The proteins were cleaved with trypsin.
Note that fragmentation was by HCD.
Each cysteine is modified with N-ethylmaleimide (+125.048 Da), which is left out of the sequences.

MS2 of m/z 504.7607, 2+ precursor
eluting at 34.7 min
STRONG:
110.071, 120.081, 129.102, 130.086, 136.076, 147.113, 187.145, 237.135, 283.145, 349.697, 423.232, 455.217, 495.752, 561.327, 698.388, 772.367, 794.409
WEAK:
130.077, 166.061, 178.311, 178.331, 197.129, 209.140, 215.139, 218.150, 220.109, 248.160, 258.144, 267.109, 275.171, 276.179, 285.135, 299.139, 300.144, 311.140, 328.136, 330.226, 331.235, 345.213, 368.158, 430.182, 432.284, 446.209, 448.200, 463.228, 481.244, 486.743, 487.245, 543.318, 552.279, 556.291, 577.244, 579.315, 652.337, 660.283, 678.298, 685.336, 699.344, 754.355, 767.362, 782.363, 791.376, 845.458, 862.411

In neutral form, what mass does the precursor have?
1007.507 Da, which is the difference m/z − 1.00728 multiplied by 2.

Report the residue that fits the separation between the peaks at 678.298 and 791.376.
They sit 113.078 apart, and that matches leucine or isoleucine (L/I) (residue mass 113.084).

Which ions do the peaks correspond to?
147.113: y1 +K; 218.150: y2 +A; 331.235: y3 +L; 432.284: y4 +T; 561.327: y5 +E; 698.388: y6 +H; 349.697: y6^2; 845.458: y7 +F; 423.232: y7^2; 311.140: b2 +YF; 448.200: b3 +H; 577.244: b4 +E; 678.298: b5 +T; 791.376: b6 +L; 862.411: b7 +A; 129.102: y1-H2O; 130.086: y1-NH3; 543.318: y5-H2O; 660.283: b5-H2O; 283.145: a2; 187.145: internal-TL-CO; 197.129: internal-TL-H2O; 215.139: internal-TL; 267.109: internal-HE; 285.135: internal-FH; 368.158: internal-HET; 481.244: internal-HETL; 110.071: imm H; 120.081: imm F; 136.076: imm Y

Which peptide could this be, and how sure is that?
YFHETLAK
Confidence in the match: 99%

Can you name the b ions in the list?
b2, b3, b4, b5, b6 and b7.

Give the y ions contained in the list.
y1, y2, y3, y4, y5, y6 and y7.

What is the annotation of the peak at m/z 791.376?
m/z: 791.376 | Ion: b6 | Description: the first 6 residues (YFHETL), charge 1+